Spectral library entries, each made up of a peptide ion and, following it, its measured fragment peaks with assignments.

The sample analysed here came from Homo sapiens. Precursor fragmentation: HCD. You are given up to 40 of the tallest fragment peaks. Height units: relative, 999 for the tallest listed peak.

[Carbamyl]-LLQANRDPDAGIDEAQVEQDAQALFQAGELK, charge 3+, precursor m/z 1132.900
129.102	189	a1
130.086	174	y1-17
147.113	228	y1
200.103	223	internal QA
245.077	175	internal DE
260.197	514	y2
270.181	159	b2
398.238	191	b3
426.161	154	?
444.169	172	?
446.262	435	y4
517.297	498	y5
645.358	507	y6
654.337	168	b12^2
739.424	291	b6
792.424	999	y7
811.895	188	b15^2
854.449	810	b7
905.510	539	y8
925.456	344	b17^2
976.548	672	y9
1066.524	523	b9
1087.573	182	y10-17
1104.600	523	y10
1114.483	147	?
1137.563	578	b10
1175.644	238	y11
1176.629	230	?
1194.588	423	b11
1247.088	333	?
1290.670	574	y12
1307.671	808	b12
1418.710	236	?
1422.698	204	b13
1477.216	157	?
1547.770	409	y14
1551.747	181	b14
1622.779	299	b15
1646.834	334	y15
1750.831	218	b16
Match confidence: 0.99

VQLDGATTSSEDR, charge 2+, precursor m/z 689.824
117.102	178	?
175.119	103	y1
186.150	22	?
194.081	27	?
200.139	32	a2
211.107	302	b2-17
211.647	23	?
226.468	23	?
228.134	866	b2
255.019	33	?
284.010	102	?
290.145	53	y2
313.023	35	?
315.039	128	?
341.218	28	b3
355.296	28	?
357.174	31	internal QLD
456.248	41	b4
468.207	30	?
471.992	36	?
496.992	139	?
506.219	35	y4
510.000	33	?
539.003	48	?
590.901	37	?
593.250	117	y5
631.284	149	y12-18^2
694.298	116	y6
698.861	36	?
795.342	347	y7
797.643	34	?
866.384	64	y8
923.403	469	y9
927.860	36	?
1038.433	620	y10
1055.949	30	?
1133.509	58	y11-18
1151.514	999	y11
1153.508	61	?
1262.535	57	y12-17
Match confidence: 0.99

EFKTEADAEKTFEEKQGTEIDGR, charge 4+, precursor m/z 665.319
120.080	96	imm. F
129.101	999	?
203.101	81	internal TE-28
221.127	88	?
231.096	110	internal TE
231.111	103	?
232.139	501	y2
240.133	196	internal EK-18
244.164	59	?
249.122	304	a2
258.143	50	internal EK
277.117	57	b2
347.165	131	y3
429.206	72	y8-18^2
460.249	157	y4
488.247	90	b4-18
502.259	65	y9^2
566.780	56	y10^2
589.291	162	y5
617.289	98	b5-18
631.300	51	y11^2
635.300	51	b5
656.559	59	?
656.809	53	?
660.812	57	precursor-18^4
661.063	85	precursor-17^4
661.313	70	precursor-17^4 M+1
690.338	131	y6
704.835	97	y12^2
729.349	45	y7-18
745.337	75	?
746.346	102	y13-18^2
747.359	592	y7
752.016	46	y20^3
755.358	171	y13^2
795.049	47	?
803.352	86	b7-18
819.408	70	y14^2
858.391	107	y8-17
875.417	237	y8
Match confidence: 0.99

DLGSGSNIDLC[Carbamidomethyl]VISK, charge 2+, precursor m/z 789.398
105.233	90	?
111.964	82	?
129.102	211	y1-18
143.684	106	?
147.112	425	y1
201.123	999	a2
229.117	504	b2
234.144	472	y2
286.138	211	b3
347.228	146	y3
440.535	96	?
471.395	101	?
606.321	406	y5
675.340	163	y13^2
719.414	199	y6
834.439	749	y7
947.513	184	y8
1061.557	162	y9
1148.585	155	y10
1293.668	128	?
Match confidence: 0.99